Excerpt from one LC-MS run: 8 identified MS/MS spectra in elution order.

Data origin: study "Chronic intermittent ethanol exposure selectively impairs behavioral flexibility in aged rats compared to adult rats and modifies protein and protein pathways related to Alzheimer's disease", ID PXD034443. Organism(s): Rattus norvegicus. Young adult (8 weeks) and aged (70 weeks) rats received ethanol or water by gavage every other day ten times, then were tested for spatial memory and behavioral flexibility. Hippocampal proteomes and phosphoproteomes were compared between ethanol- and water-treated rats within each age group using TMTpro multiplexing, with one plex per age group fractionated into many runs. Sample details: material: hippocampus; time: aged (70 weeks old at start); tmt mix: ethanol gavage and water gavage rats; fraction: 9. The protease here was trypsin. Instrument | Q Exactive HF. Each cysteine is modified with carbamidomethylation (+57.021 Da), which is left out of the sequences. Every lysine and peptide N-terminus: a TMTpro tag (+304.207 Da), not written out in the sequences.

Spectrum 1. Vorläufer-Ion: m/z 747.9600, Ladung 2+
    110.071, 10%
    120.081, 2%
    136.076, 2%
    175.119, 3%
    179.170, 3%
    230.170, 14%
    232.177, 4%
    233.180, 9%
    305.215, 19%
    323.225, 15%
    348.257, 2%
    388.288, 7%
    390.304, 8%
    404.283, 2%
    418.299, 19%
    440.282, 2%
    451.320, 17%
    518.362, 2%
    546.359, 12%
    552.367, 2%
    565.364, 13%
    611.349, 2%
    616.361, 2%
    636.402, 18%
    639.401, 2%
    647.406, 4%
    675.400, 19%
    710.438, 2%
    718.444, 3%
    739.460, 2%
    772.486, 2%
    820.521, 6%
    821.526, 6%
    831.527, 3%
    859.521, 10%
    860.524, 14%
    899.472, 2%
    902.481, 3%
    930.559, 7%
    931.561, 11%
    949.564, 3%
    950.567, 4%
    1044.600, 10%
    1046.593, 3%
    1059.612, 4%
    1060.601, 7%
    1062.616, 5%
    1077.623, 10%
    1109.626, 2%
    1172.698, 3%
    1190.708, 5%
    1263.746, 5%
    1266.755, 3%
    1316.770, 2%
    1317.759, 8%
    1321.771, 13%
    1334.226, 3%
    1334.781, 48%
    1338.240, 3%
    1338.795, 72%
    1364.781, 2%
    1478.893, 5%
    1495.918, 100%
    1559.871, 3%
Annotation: 418.299 is b1 | 675.400 is b3 | 305.215 is cleaved tag | 636.402 is y3 | 451.320 is y1 | 565.364 is y2 | 546.359 is b2 | 931.561 is y6-H2O | 1077.623 is y7 | 859.521 is b5 | 1044.600 is b7 | 390.304 is a1 | 930.559 is b6 | 1060.601 is y7-NH3 | 820.521 is y5 | 1059.612 is y7-H2O | 647.406 is a3 | 949.564 is y6 | 831.527 is a5 | 518.362 is a2
Proposed sequence: LQEALANK
Posterior probability: 99%
Runners-up: none in contention

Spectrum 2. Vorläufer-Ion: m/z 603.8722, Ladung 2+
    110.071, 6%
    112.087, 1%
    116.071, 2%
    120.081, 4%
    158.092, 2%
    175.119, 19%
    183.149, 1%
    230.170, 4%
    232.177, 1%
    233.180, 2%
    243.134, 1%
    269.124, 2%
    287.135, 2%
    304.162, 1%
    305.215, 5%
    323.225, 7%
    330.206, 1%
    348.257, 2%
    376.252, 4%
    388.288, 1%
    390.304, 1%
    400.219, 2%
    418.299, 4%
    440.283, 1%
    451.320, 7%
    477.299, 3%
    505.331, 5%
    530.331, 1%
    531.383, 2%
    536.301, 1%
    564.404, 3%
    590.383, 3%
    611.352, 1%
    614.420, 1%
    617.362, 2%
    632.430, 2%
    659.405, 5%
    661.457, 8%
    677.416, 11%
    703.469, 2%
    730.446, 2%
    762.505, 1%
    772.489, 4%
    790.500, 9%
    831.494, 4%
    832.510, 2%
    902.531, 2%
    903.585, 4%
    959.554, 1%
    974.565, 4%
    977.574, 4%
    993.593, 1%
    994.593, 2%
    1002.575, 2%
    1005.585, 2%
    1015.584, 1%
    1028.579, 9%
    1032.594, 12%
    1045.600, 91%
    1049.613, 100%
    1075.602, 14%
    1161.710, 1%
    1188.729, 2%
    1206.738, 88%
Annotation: 1206.738 is precursor | 175.119 is y1 | 677.416 is b4 | 790.500 is b5 | 659.405 is b4-H2O | 305.215 is cleaved tag | 772.489 is b5-H2O | 831.494 is y7 | 903.585 is b6 | 376.252 is b1 | 590.383 is b3 | 477.299 is b2 | 348.257 is a1 | 730.446 is y6 | 158.092 is y1-NH3 | 287.135 is y2-NH3 | 400.219 is y3-NH3 | 617.362 is y5 | 762.505 is a5 | 304.162 is y2 | 530.331 is y4 | 112.087 is imm. R-NH3
Proposed sequence: ATLSLLER
Posterior probability: 99%
Runners-up: none in contention

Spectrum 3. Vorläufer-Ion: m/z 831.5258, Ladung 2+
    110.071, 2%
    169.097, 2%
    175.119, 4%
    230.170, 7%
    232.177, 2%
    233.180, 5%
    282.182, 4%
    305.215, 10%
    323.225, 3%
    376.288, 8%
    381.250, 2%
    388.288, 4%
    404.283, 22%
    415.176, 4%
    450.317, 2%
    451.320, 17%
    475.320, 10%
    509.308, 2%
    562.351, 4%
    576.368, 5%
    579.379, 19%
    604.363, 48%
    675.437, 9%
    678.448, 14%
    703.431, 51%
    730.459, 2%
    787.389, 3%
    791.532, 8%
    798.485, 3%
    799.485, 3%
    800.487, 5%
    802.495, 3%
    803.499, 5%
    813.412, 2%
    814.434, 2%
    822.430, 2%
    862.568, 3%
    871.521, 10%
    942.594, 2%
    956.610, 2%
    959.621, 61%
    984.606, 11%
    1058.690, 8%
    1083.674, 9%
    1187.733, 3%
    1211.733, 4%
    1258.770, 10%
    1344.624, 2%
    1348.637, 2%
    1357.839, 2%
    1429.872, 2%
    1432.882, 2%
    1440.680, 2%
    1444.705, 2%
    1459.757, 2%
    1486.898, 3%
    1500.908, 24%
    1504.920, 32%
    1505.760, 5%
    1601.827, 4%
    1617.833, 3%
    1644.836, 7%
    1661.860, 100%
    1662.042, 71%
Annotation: 1662.042 is precursor | 959.621 is y6 | 703.431 is b4 | 604.363 is b3 | 404.283 is b1 | 579.379 is y2 | 451.320 is y1 | 678.448 is y3 | 984.606 is b7 | 871.521 is b6 | 1258.770 is y9 | 305.215 is cleaved tag | 475.320 is b2 | 675.437 is a4 | 1083.674 is b8 | 791.532 is y4 | 376.288 is a1 | 1058.690 is y7 | 800.487 is b5 | 576.368 is a3 | 562.351 is y2-NH3 | 1211.733 is b9 | 282.182 is PAL internal | 1187.733 is y8 | 862.568 is y5 | 381.250 is VPAL internal | 956.610 is a7 | 942.594 is y6-NH3 | 509.308 is PALVQ internal | 169.097 is PA internal
Proposed sequence: VAEVPALVQK
Posterior probability: 99%
Runners-up: none in contention

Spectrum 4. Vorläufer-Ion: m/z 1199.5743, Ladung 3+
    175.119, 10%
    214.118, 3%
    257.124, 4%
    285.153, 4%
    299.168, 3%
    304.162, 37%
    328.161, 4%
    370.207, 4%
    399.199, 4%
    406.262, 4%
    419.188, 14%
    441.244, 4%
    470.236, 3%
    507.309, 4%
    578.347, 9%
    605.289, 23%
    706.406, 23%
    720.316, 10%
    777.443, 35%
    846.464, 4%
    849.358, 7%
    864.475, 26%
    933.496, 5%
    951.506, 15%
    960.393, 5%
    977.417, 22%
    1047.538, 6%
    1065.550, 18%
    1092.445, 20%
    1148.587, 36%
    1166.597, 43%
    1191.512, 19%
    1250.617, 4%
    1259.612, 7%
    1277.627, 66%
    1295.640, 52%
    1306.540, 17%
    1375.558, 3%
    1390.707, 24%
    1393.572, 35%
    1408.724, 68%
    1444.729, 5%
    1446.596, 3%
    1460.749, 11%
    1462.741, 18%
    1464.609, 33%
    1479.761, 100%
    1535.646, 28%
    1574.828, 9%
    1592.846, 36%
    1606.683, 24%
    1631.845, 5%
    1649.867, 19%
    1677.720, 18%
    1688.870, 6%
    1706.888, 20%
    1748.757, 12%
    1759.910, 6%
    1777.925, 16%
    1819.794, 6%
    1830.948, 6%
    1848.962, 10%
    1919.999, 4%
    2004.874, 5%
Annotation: 1479.761 is b12 | 1408.724 is b11 | 1277.627 is b10-H2O | 1295.640 is b10 | 1166.597 is b9 | 304.162 is y2 | 1148.587 is b9-H2O | 1592.846 is b13 | 777.443 is b5 | 1393.572 is y12 | 1464.609 is y13 | 1535.646 is y14 | 864.475 is b6 | 1390.707 is b11-H2O | 1606.683 is y15 | 706.406 is b4 | 605.289 is y5 | 977.417 is y8 | 1706.888 is b15 | 1092.445 is y9 | 1649.867 is b14 | 1191.512 is y10 | 1065.550 is b8 | 1462.741 is b12-NH3 | 1677.720 is y16 | 1306.540 is y11 | 1777.925 is b16 | 951.506 is b7 | 419.188 is y3 | 1748.757 is y17 | 720.316 is y6 | 175.119 is y1 | 1848.962 is b17 | 578.347 is b3 | 1574.828 is b13-H2O | 849.358 is y7 | 1047.538 is b8-H2O | 1759.910 is b16-H2O | 1819.794 is y18 | 1688.870 is b15-H2O | 1830.948 is b17-H2O | 1631.845 is b14-H2O | 960.393 is y8-NH3 | 933.496 is b7-H2O | 2004.874 is y21 | 1919.999 is b18 | 846.464 is b6-H2O | 406.262 is b1 | 507.309 is b2 | 257.124 is GGAA internal | 285.153 is AAAA internal | 214.118 is AAA internal | 1446.596 is y13-H2O | 1375.558 is y12-H2O
Proposed sequence: TTAQASSNTELALGGAAAAAAASDVDQEDSVDER
Posterior probability: 99%
Runners-up: none in contention

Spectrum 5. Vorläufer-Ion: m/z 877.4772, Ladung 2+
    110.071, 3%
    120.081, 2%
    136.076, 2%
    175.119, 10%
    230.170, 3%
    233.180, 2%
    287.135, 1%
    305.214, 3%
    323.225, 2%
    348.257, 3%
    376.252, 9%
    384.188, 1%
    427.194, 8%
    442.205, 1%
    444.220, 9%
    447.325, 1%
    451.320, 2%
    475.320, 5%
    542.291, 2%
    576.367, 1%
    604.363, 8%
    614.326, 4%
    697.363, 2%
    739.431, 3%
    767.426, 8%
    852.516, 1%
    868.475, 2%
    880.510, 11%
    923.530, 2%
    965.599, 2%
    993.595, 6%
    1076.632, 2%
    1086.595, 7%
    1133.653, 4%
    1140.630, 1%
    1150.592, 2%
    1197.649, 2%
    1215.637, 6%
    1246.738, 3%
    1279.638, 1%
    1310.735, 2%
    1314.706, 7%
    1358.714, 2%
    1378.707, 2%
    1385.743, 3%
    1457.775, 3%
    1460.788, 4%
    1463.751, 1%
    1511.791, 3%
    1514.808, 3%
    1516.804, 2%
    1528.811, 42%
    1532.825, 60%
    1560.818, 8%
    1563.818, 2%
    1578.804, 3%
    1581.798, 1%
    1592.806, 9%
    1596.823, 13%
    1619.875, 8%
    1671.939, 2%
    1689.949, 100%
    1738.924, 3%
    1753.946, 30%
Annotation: 1753.946 is precursor | 880.510 is b5 | 175.119 is y1 | 444.220 is y4 | 376.252 is b1 | 767.426 is b4 | 604.363 is b3 | 427.194 is y4-NH3 | 1086.595 is y10-CH4SO | 1314.706 is y12-CH4SO | 993.595 is b6 | 1215.637 is y11-CH4SO | 475.320 is b2 | 614.326 is y6 | 1133.653 is b8-CH4SO | 305.214 is cleaved tag | 348.257 is a1 | 739.431 is a4 | 1246.738 is b9-CH4SO | 697.363 is y7-CH4SO | 1197.649 is b8 | 1076.632 is b7-CH4SO | 923.530 is y9-CH4SO | 1150.592 is y10 | 868.475 is precursor-H2O^2 | 1310.735 is b9 | 1378.707 is y12 | 965.599 is a6 | 136.076 is imm. Y | 852.516 is a5 | 1140.630 is b7 | 447.325 is a2 | 1279.638 is y11 | 576.367 is a3
Proposed sequence: AVEYLLM(+15.99)GIPGDR
Posterior probability: 99%
Runners-up: none in contention

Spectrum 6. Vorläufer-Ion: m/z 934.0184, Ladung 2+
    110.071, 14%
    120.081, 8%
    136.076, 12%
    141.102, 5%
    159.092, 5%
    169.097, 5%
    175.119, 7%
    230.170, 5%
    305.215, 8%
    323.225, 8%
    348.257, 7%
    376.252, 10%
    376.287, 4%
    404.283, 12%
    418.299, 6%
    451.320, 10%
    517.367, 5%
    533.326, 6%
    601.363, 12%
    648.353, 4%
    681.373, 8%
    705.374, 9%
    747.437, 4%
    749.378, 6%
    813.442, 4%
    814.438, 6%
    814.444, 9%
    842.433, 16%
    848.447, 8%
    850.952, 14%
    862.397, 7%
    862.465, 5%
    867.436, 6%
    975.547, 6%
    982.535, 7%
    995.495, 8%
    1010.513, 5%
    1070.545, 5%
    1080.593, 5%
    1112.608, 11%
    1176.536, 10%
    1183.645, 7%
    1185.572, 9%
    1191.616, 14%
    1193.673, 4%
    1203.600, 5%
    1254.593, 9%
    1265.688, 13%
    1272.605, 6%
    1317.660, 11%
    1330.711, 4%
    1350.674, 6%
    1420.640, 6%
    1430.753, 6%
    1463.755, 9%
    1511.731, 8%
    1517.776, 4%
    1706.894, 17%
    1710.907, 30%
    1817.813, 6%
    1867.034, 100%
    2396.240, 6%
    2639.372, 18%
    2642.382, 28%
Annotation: 1867.034 is precursor | 404.283 is b1 | 1463.755 is y13 | 120.081 is imm. F | 305.215 is cleaved tag | 175.119 is y1 | 1350.674 is y12 | 517.367 is b2 | 1203.600 is y11 | 1080.593 is b7 | 1193.673 is b8 | 376.287 is a1
Proposed sequence: VLFASEEIPASPFR
Posterior probability: 90%
Runners-up: none in contention

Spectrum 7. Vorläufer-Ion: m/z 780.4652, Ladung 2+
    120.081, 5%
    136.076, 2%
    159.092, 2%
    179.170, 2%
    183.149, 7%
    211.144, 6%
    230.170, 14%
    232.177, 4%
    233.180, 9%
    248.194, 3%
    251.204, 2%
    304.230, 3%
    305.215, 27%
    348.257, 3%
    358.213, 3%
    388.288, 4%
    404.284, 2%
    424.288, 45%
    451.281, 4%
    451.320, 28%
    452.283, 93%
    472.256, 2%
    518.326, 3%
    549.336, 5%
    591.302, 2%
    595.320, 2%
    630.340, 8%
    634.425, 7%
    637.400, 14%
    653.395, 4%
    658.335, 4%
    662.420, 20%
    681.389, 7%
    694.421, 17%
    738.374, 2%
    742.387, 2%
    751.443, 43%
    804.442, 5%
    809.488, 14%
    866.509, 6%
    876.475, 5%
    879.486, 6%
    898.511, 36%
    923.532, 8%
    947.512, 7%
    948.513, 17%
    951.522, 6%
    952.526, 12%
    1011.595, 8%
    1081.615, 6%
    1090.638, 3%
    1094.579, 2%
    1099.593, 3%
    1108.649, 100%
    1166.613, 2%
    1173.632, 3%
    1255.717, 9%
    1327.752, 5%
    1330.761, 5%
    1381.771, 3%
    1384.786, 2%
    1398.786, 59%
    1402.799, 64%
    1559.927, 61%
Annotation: 1108.649 is y7 | 452.283 is b1 | 1559.927 is precursor | 424.288 is a1 | 751.443 is y4 | 898.511 is y5 | 451.320 is y1 | 305.215 is cleaved tag | 662.420 is b3 | 694.421 is y3 | 637.400 is y2 | 809.488 is b4 | 923.532 is b6 | 1011.595 is y6 | 634.425 is a3 | 183.149 is PL-CO internal | 866.509 is b5 | 211.144 is PL internal | 120.081 is imm. F | 549.336 is b2 | 658.335 is PLFGGW internal | 358.213 is PLF internal | 472.256 is PLFGG internal | 159.092 is imm. W
Proposed sequence: FPLFGGWK
Posterior probability: 99%
Runners-up: none in contention

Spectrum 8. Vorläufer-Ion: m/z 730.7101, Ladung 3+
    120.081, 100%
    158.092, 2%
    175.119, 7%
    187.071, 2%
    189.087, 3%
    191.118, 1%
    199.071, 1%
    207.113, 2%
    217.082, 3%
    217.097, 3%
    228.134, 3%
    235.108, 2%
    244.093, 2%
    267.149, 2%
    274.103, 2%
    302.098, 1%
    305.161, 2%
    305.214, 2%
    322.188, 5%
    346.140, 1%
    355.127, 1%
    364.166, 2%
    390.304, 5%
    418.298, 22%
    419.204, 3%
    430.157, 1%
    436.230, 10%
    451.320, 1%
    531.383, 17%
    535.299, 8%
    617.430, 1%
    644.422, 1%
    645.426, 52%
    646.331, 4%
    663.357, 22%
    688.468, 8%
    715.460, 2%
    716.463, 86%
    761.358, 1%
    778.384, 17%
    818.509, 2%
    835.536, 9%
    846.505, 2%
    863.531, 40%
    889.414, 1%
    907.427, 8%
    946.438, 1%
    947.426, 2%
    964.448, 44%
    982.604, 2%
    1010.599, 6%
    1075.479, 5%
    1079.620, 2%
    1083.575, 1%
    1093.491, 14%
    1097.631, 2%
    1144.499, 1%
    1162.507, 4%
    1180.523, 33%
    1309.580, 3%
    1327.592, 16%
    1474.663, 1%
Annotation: 120.081 is imm. F | 716.463 is b4 | 645.426 is b3 | 964.448 is y8 | 863.531 is b5 | 1180.523 is y10 | 663.357 is y5 | 418.298 is b1 | 778.384 is y6 | 531.383 is b2 | 1327.592 is y11 | 1093.491 is y9 | 436.230 is y3 | 835.536 is a5 | 907.427 is y7 | 535.299 is y4 | 688.468 is a4 | 175.119 is y1 | 1010.599 is b6 | 1075.479 is y9-H2O | 390.304 is a1 | 322.188 is y2 | 1162.507 is y10-H2O | 646.331 is y5-NH3 | 217.082 is SE internal | 419.204 is y3-NH3 | 1309.580 is y11-H2O | 217.097 is FS-H2O internal | 189.087 is SE-CO internal | 228.134 is IN internal | 947.426 is y8-NH3 | 305.214 is cleaved tag | 1079.620 is b7-H2O | 846.505 is b5-NH3 | 244.093 is DQ internal | 187.071 is EG internal | 982.604 is a6 | 235.108 is FS internal | 274.103 is SEG internal | 1097.631 is b7 | 305.161 is y2-NH3 | 207.113 is FS-CO internal | 158.092 is y1-NH3 | 761.358 is y6-NH3 | 199.071 is SE-H2O internal | 889.414 is y7-H2O | 430.157 is GEDQ internal | 1474.663 is y12 | 617.430 is a3 | 946.438 is y8-H2O | 302.098 is GED internal
Proposed sequence: IINAFFSEGEDQVNFR
Posterior probability: 99%
Runners-up: none in contention